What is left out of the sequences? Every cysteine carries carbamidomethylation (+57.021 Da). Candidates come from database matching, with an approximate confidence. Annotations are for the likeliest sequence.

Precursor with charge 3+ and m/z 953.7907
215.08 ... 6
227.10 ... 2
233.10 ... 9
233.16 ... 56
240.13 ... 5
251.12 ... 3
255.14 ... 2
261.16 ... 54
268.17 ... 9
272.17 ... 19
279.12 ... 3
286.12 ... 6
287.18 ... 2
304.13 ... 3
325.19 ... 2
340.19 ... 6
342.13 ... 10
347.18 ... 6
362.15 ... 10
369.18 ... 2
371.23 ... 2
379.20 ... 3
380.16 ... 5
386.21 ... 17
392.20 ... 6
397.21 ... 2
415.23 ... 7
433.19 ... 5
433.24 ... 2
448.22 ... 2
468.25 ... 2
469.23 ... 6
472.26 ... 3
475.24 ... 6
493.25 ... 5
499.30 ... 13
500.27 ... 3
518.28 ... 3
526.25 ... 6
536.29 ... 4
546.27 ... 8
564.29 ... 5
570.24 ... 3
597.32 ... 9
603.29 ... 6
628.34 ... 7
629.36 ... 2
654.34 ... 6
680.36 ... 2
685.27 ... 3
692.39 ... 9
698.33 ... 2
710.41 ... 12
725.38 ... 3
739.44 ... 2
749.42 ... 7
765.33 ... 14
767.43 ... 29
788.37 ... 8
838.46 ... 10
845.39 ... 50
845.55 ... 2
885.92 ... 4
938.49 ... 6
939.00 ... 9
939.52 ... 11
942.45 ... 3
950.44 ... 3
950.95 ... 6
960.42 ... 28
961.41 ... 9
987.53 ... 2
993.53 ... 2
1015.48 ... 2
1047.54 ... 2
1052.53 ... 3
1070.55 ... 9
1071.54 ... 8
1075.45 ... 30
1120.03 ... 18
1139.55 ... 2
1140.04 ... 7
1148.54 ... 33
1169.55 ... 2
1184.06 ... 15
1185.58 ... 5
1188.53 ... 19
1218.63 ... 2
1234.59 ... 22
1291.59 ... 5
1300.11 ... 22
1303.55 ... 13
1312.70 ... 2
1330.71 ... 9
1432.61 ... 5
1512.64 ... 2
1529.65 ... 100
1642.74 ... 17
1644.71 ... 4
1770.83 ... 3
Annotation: 272.17 = y2 +PR, 386.21 = y3 +N, 499.30 = y4 +I, 628.34 = y5 +E, 788.37 = y6 +C, 845.39 = y7 +G, 960.42 = y8 +D, 1075.45 = y9 +D, 1188.53 = y10 +I, 1303.55 = y11 +D, 1432.61 = y12 +E, 1529.65 = y13 +P, 765.33 = y13(2+), 1642.74 = y14 +L, 1770.83 = y15 +K, 885.92 = y15(2+), 950.44 = y16(2+) +E, 1120.03 = y19(2+) +PLE, 1148.54 = y20(2+) +G, 1184.06 = y21(2+) +A, 1234.59 = y22(2+) +T, 1300.11 = y23(2+) +M, 261.16 = b2 +LF, 392.20 = b3 +M, 493.25 = b4 +T, 564.29 = b5 +A, 1330.71 = b12, 255.14 = y2-NH3, 369.18 = y3-NH3, 1512.64 = y13-NH3, 1139.55 = y20-H2O(2+), 1140.04 = y20-NH3(2+), 1291.59 = y23-NH3(2+), 475.24 = b4-H2O, 546.27 = b5-H2O, 603.29 = b6-H2O, 1312.70 = b12-H2O, 233.16 = a2, 536.29 = a5, 215.08 = internal MT-H2O, 227.10 = internal PE, 233.10 = internal MT, 251.12 = internal FM-CO, 268.17 = internal GPL, 279.12 = internal FM, 286.12 = internal MTA-H2O, 304.13 = internal MTA, 325.19 = internal INP, 340.19 = internal PLE, 342.13 = internal PED, 362.15 = internal FMT-H2O, 380.16 = internal FMT, 397.21 = internal GPLE, 469.23 = internal PLEE, 500.27 = internal LEEK, 570.24 = internal PEDID, 597.32 = internal PLEEK, 685.27 = internal PEDIDD, 710.41 = internal PLEEKL, 950.95 = y16(2+) isotope
Proposed peptide: LFMTAGPLEEKLPEDIDDGCEINPR
How sure: very strong, 99%
Chemical formula: C123H195N31O43S2
Calculated monoisotopic mass: 2858.3466 Da
Bonds covered: 20 of 24
Measured neutral mass: 2858.350 Da

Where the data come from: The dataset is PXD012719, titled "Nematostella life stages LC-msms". The analysed material came from Nematostella vectensis. The digest was prepared with trypsin. Setup: Q Exactive, HCD.